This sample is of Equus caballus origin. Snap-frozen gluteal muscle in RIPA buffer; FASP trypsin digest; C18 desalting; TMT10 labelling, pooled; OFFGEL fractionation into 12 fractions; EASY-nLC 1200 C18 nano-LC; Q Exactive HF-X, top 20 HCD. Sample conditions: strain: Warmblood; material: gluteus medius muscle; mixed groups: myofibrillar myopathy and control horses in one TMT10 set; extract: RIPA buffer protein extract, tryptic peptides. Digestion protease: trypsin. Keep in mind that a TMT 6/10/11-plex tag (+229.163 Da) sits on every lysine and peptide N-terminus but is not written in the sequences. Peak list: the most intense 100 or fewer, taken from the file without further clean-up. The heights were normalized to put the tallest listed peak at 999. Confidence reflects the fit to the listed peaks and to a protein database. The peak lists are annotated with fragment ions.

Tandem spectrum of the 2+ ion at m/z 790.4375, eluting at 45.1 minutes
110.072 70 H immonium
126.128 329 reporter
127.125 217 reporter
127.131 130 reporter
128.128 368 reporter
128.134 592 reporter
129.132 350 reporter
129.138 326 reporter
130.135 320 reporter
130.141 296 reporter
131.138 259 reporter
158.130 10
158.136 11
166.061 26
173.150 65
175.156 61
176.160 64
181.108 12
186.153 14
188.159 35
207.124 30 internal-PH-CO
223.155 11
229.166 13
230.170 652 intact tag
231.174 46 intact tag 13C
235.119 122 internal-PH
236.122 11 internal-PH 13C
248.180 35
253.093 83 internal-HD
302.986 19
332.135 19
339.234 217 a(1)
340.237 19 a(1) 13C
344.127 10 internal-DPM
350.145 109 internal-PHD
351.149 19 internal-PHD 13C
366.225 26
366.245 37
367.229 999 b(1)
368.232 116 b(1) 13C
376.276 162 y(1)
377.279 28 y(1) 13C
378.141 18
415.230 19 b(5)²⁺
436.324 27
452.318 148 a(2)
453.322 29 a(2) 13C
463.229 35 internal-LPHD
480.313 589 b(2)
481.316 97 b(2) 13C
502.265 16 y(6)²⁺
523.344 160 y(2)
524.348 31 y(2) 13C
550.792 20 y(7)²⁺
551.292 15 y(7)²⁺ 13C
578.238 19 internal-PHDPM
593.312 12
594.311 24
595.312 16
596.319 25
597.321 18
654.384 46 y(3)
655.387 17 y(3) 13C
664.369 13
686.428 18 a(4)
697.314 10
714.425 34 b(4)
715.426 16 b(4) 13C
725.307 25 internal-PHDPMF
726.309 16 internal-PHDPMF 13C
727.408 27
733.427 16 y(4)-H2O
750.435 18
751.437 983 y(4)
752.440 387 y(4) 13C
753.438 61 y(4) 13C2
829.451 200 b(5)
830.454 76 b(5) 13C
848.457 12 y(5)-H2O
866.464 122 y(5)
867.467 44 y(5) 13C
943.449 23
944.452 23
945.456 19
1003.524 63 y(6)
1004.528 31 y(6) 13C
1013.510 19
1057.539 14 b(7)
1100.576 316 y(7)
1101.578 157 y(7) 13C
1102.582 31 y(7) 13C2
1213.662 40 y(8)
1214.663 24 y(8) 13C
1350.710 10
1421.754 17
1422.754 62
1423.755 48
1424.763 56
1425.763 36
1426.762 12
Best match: HLPHDPMFK (99%)
Modifications: only the fixed ones
Theoretical neutral mass: 1578.8746 Da
Precursor mass error: -9.0 ppm
Cleavages seen: 8 of 8
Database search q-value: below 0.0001
Observed mass: 1578.860 Da